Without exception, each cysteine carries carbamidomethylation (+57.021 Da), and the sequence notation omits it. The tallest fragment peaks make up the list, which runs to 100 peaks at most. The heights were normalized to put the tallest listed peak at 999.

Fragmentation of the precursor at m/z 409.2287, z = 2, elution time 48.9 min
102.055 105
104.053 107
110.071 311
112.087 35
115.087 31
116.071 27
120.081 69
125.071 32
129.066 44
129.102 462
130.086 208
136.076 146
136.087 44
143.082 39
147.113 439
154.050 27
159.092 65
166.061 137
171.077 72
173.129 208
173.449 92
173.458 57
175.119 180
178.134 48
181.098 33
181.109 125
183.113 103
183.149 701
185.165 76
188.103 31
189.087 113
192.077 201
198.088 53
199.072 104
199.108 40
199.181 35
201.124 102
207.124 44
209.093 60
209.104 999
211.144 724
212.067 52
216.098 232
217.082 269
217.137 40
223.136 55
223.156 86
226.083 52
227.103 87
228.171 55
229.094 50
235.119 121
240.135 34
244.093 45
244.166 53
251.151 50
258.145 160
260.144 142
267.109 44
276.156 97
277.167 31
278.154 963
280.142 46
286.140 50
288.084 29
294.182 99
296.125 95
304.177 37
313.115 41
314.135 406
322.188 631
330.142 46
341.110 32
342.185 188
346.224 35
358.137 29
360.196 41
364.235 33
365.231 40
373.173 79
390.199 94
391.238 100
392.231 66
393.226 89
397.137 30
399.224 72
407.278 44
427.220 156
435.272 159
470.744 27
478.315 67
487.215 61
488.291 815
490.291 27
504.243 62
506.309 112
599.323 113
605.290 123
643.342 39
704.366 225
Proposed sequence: ISEPIMK [almost certain]
Molecular formula: C36H64N8O11S
Theoretical neutral mass: 816.4415 Da
Error: +1.6 ppm
Bonds covered: 6 of 6
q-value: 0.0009
Annotation:
y2: 278.15
y4: 488.29
y1-H2O: 129.10
y1: 147.11
int SEP: 314.14
y6: 704.37
y1-NH3: 130.09
a2: 173.13
int PIM: 342.19
b4: 427.22
y2-H2O: 260.14
y5-H2O: 599.32
imm(M): 104.05
imm(E): 102.06
b2-H2O: 183.11
b2: 201.12
y3: 391.24
int SEP-H2O: 296.13
a4: 399.22

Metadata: Sample source (organism): Fusobacterium nucleatum subsp. nucleatum ATCC 23726. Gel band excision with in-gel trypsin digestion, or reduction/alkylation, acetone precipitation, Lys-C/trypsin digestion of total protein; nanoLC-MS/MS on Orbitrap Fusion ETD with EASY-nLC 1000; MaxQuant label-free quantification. Experimental condition: strain: ATCC 23726; material: cells; genome: NZ_CP028109.1. Protease for the digest: trypsin. Tandem mass spectra were obtained on Orbitrap Fusion by means of HCD fragmentation.